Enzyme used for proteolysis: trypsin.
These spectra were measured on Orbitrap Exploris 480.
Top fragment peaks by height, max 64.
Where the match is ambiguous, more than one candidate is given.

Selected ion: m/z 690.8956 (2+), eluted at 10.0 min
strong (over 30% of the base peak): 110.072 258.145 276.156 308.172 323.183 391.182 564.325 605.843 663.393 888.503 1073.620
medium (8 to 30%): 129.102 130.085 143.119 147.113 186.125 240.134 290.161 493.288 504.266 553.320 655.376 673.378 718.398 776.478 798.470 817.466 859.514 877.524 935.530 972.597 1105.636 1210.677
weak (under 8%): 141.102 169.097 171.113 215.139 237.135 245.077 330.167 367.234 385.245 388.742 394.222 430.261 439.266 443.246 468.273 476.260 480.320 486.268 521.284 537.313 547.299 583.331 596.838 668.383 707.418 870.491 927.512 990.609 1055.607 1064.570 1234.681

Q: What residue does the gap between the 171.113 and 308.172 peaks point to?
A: Measured gap 137.059 versus residue mass 137.059: a match to histidine (H).

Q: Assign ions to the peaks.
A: 147.11 y1+, 276.16 y2+, 391.18 y3+, 504.27 y4+, 718.40 y6+, 817.47 y7+, 888.50 y8+, 1073.62 y9+, 537.31 y9++, 1210.68 y10+, 605.84 y10++, 655.38 y11++, 171.11 b2+, 308.17 b3+, 493.29 b4+, 564.33 b5+, 663.39 b6+, 776.48 b7+, 388.74 b7++, 877.52 b8+, 439.27 b8++, 990.61 b9+, 1105.64 b10+, 553.32 b10++, 1234.68 b11+, 129.10 y1-H2O+, 130.09 y1-NH3+, 258.15 y2-H2O+, 870.49 y8-H2O+, 1055.61 y9-H2O+, 596.84 y10-H2O++, 290.16 b3-H2O+, 476.26 b4-NH3+, 547.30 b5-NH3+, 859.51 b8-H2O+, 430.26 b8-H2O++, 972.60 b9-H2O+, 143.12 a2+, 215.14 internal-LT, 237.14 internal-VH, 245.08 internal-DE, 323.18 internal-HK(cam), 330.17 internal-TID, 385.25 internal-AVLT, 394.22 internal-HK(cam)A, 110.07 Imm-H

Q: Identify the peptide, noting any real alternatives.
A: AVHK(cam)AVLTIDEK, 90%